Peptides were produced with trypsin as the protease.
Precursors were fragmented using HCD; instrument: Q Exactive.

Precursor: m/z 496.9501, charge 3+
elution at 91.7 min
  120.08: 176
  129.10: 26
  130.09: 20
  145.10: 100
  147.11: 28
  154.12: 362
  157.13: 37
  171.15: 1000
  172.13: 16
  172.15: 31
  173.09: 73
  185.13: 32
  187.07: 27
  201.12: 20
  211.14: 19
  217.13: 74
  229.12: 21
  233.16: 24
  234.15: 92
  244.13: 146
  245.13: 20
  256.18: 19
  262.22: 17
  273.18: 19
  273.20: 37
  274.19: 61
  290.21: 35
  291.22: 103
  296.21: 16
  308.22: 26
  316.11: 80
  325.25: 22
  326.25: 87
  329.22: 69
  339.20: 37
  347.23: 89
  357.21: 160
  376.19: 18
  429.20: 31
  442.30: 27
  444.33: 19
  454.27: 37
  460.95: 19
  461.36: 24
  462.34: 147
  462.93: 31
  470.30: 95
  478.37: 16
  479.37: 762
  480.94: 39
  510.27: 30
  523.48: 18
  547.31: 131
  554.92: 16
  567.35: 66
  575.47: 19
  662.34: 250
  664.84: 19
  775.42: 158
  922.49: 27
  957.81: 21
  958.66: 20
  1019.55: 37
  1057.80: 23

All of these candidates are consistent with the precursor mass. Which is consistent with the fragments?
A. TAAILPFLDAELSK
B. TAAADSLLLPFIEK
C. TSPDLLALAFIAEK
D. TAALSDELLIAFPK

A, peptide TAAILPFLDAELSK. The number of matched b and y ions is 14 for A, 3 for B, 1 for C and 4 for D.

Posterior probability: 99%
Labelled peaks: 662.34: y6, 120.08: imm F, 357.21: b4, 775.42: y7, 244.13: b3, 547.31: y5, 145.10: a2, 470.30: b5, 234.15: y2, 347.23: y3, 316.11: int. DAE, 173.09: b2, 329.22: y3-H2O, 567.35: b6, 1019.55: y9, 339.20: b4-H2O, 429.20: int. LDAE, 510.27: y9++, 147.11: y1, 922.49: y8, 442.30: a5, 129.10: y1-H2O, 130.09: y1-NH3, 376.19: int. FLD